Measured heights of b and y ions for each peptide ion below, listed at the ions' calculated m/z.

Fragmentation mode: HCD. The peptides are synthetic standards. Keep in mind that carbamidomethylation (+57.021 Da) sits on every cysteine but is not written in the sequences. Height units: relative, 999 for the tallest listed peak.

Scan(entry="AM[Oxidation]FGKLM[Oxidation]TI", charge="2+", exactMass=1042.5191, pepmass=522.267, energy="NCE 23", productMz=[825.4539, 219.0798, 678.3855, 233.1496, 456.7195, 811.3841, 486.7483, 366.1482, 406.1957, 912.4318, 132.1019, 664.3487, 380.1850, 423.1697, 493.2690, 551.2646, 621.3640], rel_int=[999, 509, 260, 210, 210, 210, 160, 80, 70, 70, 50, 40, 20, 20, 20, 20, 20], label=["y7", "b2", "y6", "y2", "b8²⁺", "b7", "y8²⁺", "b3", "b7²⁺", "b8", "y1", "b6", "y3", "b4", "y4", "b5", "y5"])

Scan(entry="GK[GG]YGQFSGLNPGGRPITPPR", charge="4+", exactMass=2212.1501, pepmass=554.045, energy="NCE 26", productMz=[524.3065, 581.3280, 666.3807, 349.8734, 709.8968, 939.4319, 475.7802, 648.3100, 783.4310, 1052.5160, 387.8878, 637.8701, 300.1666, 795.3784, 463.2299, 583.7831, 882.4105, 1166.5588, 441.7089, 522.6231, 526.7616, 369.2245, 398.1928, 470.2196, 638.6709], rel_int=[999, 380, 280, 200, 190, 110, 60, 60, 60, 60, 50, 50, 40, 40, 30, 30, 30, 30, 20, 20, 20, 10, 10, 10, 10], label=["y10²⁺", "y11²⁺", "y13²⁺", "y10³⁺", "y14²⁺", "b8", "y9²⁺", "b5", "y15²⁺", "b9", "y11³⁺", "y12²⁺", "b2", "b6", "b3", "b10²⁺", "b7", "b10", "b7²⁺", "y15³⁺", "b9²⁺", "y3", "b6²⁺", "b8²⁺", "y18³⁺"])

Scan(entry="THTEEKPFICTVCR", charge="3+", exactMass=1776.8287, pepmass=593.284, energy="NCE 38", productMz=[239.1139, 695.2963, 1052.5016, 808.3804, 535.2657, 955.4488, 175.1190, 434.2180, 340.1616, 526.7545, 335.1496, 598.2467, 412.2009, 590.8019, 469.2041, 726.3417, 770.3683, 1180.5966, 1309.6392, 348.1518], rel_int=[999, 699, 689, 330, 270, 210, 150, 110, 90, 90, 70, 60, 50, 40, 30, 30, 20, 20, 20, 10], label=["b2", "y5", "y8", "y6", "y4", "y7", "y1", "y3", "b3", "y8²⁺", "y2", "b5", "b7²⁺", "y9²⁺", "b4", "b6", "y12²⁺", "y9", "y10", "y5²⁺"])

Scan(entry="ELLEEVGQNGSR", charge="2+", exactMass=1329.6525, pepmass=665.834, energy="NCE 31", productMz=[618.2954, 243.1339, 975.4490, 846.4064, 717.3638, 1088.5331, 433.2154, 356.2180, 561.2739, 319.1725, 485.2606, 614.3032, 175.1190, 262.1510, 544.7702, 359.1855, 713.3716], rel_int=[999, 749, 669, 619, 579, 360, 130, 90, 90, 70, 60, 50, 40, 20, 20, 10, 10], label=["y6", "b2", "y9", "y8", "y7", "y10", "y4", "b3", "y5", "y3", "b4", "b5", "y1", "y2", "y10²⁺", "y7²⁺", "b6"])

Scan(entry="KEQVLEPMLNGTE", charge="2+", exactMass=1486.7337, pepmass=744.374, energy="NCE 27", productMz=[727.3985, 761.3498, 955.4918, 598.3559, 1068.5758, 148.0604, 249.1081, 620.3237, 1182.6188, 485.2718, 420.1725, 890.3924, 306.1296, 386.2034, 533.2566, 1239.6401, 670.8476, 258.1448, 412.7292, 534.7916, 824.4512, 478.2495, 591.8130, 1003.4765, 664.2971], rel_int=[999, 759, 420, 380, 370, 280, 270, 230, 190, 170, 150, 130, 120, 100, 100, 90, 80, 50, 50, 40, 30, 20, 20, 20, 10], label=["b6", "y7", "b8", "b5", "b9", "y1", "y2", "b11²⁺", "b10", "b4", "y4", "y8", "y3", "b3", "y5", "b11", "b12²⁺", "b2", "b7²⁺", "b9²⁺", "b7", "b8²⁺", "b10²⁺", "y9", "y6"])

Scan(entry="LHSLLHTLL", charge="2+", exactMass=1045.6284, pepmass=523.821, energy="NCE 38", productMz=[251.1503, 451.2664, 351.2083, 564.3504, 338.1823, 401.7321, 483.2926, 245.1860, 458.2742, 467.2794, 701.4093, 132.1019, 796.4927, 346.2336, 596.3766, 802.4570], rel_int=[999, 420, 300, 260, 190, 170, 110, 90, 90, 40, 40, 30, 30, 20, 20, 20], label=["b2", "b4", "b6²⁺", "b5", "b3", "b7²⁺", "y4", "y2", "b8²⁺", "y8²⁺", "b6", "y1", "y7", "y3", "y5", "b7"])

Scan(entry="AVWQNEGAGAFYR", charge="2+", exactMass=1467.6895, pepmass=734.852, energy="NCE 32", productMz=[984.4534, 741.3679, 613.3093, 1112.5120, 870.4105, 485.2507, 1298.5913, 684.3464, 175.1190, 171.1128, 338.1823, 357.1921, 556.2878, 649.7993, 599.2936, 728.3362, 556.7596], rel_int=[999, 859, 430, 390, 360, 210, 180, 160, 150, 120, 120, 100, 80, 30, 20, 20, 10], label=["y9", "y7", "y5", "y10", "y8", "y3", "y11", "y6", "y1", "b2", "y2", "b3", "y4", "y11²⁺", "b5", "b6", "y10²⁺"])

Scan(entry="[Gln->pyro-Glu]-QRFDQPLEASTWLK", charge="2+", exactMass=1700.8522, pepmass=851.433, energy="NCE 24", productMz=[530.2358, 260.1969, 147.1128, 1172.6310, 658.2944, 1256.5906, 997.4738, 705.3930, 1442.6699, 1555.7540, 1044.5724, 446.2762, 834.4356, 868.4312, 634.3559, 1068.5109, 534.7591, 268.1404, 547.3239, 499.2405, 721.8386, 778.3806, 1434.7263, 434.7192, 578.2751, 717.8668, 415.2088], rel_int=[999, 420, 400, 380, 350, 300, 290, 280, 280, 270, 240, 180, 140, 140, 130, 120, 110, 100, 100, 80, 40, 30, 30, 20, 20, 20, 10], label=["b4", "y2", "y1", "y10", "b5", "b11", "b8", "y6", "b12", "b13", "y9", "y3", "y7", "b7", "y5", "b9", "b9²⁺", "b2", "y4", "b8²⁺", "b12²⁺", "b13²⁺", "y12", "b7²⁺", "b10²⁺", "y12²⁺", "b3"])

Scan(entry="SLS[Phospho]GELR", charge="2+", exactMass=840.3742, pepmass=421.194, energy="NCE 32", productMz=[288.2030, 474.2671, 175.1190, 417.2456, 201.1234], rel_int=[999, 749, 450, 320, 160], label=["y2", "y4", "y1", "y3", "b2"])

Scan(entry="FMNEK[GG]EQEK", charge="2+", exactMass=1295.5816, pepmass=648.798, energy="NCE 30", productMz=[1018.4800, 775.3945, 279.1162, 533.2566, 904.4371, 509.7436, 575.2639, 147.1128, 393.1591, 1149.5205, 276.1554, 404.2140], rel_int=[999, 400, 290, 280, 280, 270, 230, 140, 120, 110, 100, 100], label=["y7", "y5", "b2", "y4", "y6", "y7²⁺", "y8²⁺", "y1", "b3", "y8", "y2", "y3"])

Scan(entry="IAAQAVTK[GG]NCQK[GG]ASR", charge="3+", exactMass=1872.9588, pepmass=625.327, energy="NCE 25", productMz=[845.4261, 745.8782, 710.3597, 880.9446, 185.1284, 660.8255, 809.9075, 256.1656, 977.4581, 610.3016, 384.2242, 863.4152, 432.2112, 455.2613, 262.1510, 333.1881, 575.3260, 175.1190, 489.2327, 1320.6437, 554.3297], rel_int=[999, 779, 500, 500, 400, 400, 270, 150, 100, 90, 80, 70, 60, 60, 50, 50, 50, 40, 40, 40, 20], label=["y13²⁺", "y11²⁺", "y10²⁺", "y14²⁺", "b2", "y9²⁺", "y12²⁺", "b3", "y7", "y8²⁺", "b4", "y6", "y6²⁺", "b5", "y2", "y3", "y4", "y1", "y7²⁺", "y9", "b6"])

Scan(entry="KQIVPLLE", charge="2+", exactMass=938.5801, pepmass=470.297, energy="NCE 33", productMz=[679.4501, 148.0604, 469.3133, 261.1445, 566.3661, 792.5342, 370.2449, 471.2813, 283.6867, 257.1608, 235.1603, 570.3497], rel_int=[999, 689, 679, 410, 150, 150, 120, 120, 90, 40, 20, 10], label=["b6", "y1", "b4", "y2", "b5", "b7", "b3", "y4", "b5²⁺", "b2", "b4²⁺", "y5"])